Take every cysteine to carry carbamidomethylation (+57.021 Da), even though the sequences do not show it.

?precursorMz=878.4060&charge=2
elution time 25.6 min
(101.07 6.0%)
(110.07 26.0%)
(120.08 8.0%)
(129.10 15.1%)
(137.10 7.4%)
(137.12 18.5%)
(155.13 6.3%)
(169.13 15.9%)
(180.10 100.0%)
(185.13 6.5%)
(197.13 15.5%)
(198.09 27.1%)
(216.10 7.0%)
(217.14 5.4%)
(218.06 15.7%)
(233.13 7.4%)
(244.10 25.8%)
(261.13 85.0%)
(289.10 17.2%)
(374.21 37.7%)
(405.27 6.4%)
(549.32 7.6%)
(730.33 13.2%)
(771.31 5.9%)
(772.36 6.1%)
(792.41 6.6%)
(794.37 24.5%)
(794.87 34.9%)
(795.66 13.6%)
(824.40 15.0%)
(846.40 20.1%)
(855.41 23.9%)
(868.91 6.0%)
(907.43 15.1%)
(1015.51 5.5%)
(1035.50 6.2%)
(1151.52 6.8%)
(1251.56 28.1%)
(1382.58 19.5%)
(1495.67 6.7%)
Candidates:
1. IM[Oxidation]IMTDQDQDGSHIK[Label:13C(6)15N(2)], confident, 99%
PTMs: oxidation on M2 and a heavy SILAC label on K15
Formula: C65[13C]6H118N18[15N]2O27S2
Calculated monoisotopic mass: 1754.8059 Da
Bonds covered: 9 of 14
Observed mass: 1754.797 Da
Peaks accounted for:
(101.07 6.0%) (imm. Q)
(110.07 26.0%) (imm. H)
(120.08 8.0%) (?)
(129.10 15.1%) (?)
(137.10 7.4%) (?)
(137.12 18.5%) (y(1)-H2O)
(155.13 6.3%) (y(1))
(169.13 15.9%) (?)
(180.10 100.0%) (?)
(185.13 6.5%) (?)
(197.13 15.5%) (b(2)-CH4SO)
(198.09 27.1%) (?)
(216.10 7.0%) (?)
(217.14 5.4%) (?)
(218.06 15.7%) (?)
(233.13 7.4%) (a(2))
(244.10 25.8%) (?)
(261.13 85.0%) (b(2))
(289.10 17.2%) (?)
(374.21 37.7%) (b(3))
(405.27 6.4%) (y(3))
(549.32 7.6%) (y(5))
(730.33 13.2%) (?)
(771.31 5.9%) (?)
(772.36 6.1%) (?)
(792.41 6.6%) (y(7))
(794.37 24.5%) (?)
(794.87 34.9%) (?)
(795.66 13.6%) (?)
(824.40 15.0%) (?)
(846.40 20.1%) (?)
(855.41 23.9%) (?)
(868.91 6.0%) (?)
(907.43 15.1%) (y(8))
(1015.51 5.5%) (?)
(1035.50 6.2%) (y(9))
(1151.52 6.8%) (?)
(1251.56 28.1%) (y(11))
(1382.58 19.5%) (?)
(1495.67 6.7%) (?)

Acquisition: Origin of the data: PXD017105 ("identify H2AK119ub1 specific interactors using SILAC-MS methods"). The sample was obtained from Homo sapiens. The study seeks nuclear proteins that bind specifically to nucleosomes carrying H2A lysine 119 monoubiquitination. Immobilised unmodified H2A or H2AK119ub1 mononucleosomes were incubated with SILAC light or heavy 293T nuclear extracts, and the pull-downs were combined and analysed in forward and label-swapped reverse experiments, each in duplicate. Recorded for this sample: strain: HEK293T; material: nuclear extract pull-down; extract: mononucleosome pull-down, in-gel digest; bait: H2AK119ub1 mononucleosome and unmodified H2A mononucleosome mixed. Digestion enzyme: trypsin. How were the spectra acquired? On Q Exactive, using HCD.